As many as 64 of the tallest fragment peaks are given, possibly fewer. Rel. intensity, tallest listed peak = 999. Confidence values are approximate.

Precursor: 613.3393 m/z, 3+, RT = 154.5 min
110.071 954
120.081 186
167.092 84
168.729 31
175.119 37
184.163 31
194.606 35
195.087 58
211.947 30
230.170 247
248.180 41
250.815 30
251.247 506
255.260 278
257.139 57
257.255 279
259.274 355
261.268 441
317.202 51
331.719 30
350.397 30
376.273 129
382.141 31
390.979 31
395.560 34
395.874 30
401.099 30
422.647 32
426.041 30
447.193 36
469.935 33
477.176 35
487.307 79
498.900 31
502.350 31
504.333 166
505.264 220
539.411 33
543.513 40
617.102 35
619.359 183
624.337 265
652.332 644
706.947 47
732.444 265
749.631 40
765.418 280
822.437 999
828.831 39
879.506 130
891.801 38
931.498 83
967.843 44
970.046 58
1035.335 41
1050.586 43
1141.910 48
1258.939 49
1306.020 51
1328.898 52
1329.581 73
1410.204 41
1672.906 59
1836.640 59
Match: [TMT6plex]-SMGFIGHFLDQK[TMT6plex]
Posterior probability: 0.99
Calculated monoisotopic mass: 1836.9962 Da; Precursor mass error: -0.1 ppm; Matched intensity: 58%; Taxon: Mytilus galloprovincialis; Measured neutral mass: 1836.996 Da; Order not shown by the fragments: M2-G3
Matched peaks:
mz,ion
110.071,imm H
120.081,imm F
167.092,int. GH-CO
195.087,int. GH
230.170,tag ion
317.202,b1+
376.273,y1+
487.307,y2-NH3+
504.333,y2+
505.264,b3+
619.359,y3+
624.337,a4+
652.332,b4+
732.444,y4+
765.418,b5+
822.437,b6+
879.506,y5+

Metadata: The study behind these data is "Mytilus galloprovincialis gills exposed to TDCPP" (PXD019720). The sample was prepared from Mytilus galloprovincialis. Recorded for this sample: run type: fraction series; material: gills; mixed conditions: control, solvent control (acetone) and TDCPP 10 µg/L at 7 and 28 days; extract: high pH reversed-phase peptide fraction; fraction: fraction 7. Digested with trypsin. Measurements were performed with LTQ Orbitrap Elite as the instrument.